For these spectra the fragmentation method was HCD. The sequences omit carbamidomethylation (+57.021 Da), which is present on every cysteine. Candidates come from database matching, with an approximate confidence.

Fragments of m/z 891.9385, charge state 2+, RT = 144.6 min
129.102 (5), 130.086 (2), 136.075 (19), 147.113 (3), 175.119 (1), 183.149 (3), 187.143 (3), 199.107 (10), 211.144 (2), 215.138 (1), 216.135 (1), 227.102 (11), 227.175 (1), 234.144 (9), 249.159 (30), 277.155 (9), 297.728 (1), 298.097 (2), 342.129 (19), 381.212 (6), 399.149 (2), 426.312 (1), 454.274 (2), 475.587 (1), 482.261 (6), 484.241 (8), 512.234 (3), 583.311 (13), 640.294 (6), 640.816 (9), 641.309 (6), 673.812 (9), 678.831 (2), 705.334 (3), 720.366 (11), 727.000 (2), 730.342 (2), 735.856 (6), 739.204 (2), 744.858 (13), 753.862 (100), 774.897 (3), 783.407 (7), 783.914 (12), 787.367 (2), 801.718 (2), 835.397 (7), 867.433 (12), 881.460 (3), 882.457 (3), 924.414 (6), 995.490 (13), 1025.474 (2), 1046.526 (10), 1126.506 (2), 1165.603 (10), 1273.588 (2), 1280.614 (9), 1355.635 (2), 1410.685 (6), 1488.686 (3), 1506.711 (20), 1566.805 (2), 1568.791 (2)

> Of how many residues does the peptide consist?
The peptide has 15 residues.

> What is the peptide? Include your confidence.
* LYPEDGLQFHTTFSK - 0.99

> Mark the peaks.
y13^2 = 753.86, a2 = 249.16, y13 = 1506.71, PED internal = 342.13, imm Y = 136.08, y13-H2O^2 = 744.86, y8 = 995.49, y5 = 583.31, y7 = 867.43, y6 = 720.37, PE internal = 227.10, y10 = 1165.60, PE-CO internal = 199.11, b2 = 277.16, y11^2 = 640.82, y11 = 1280.61, y2 = 234.14, y14^2 = 835.40, PEDGLQ internal = 640.29, y3 = 381.21, y4 = 482.26, y1-H2O = 129.10, y12^2 = 705.33, y1 = 147.11, PEDGL internal = 512.23, y1-NH3 = 130.09, PEDG internal = 399.15, y2-H2O = 216.14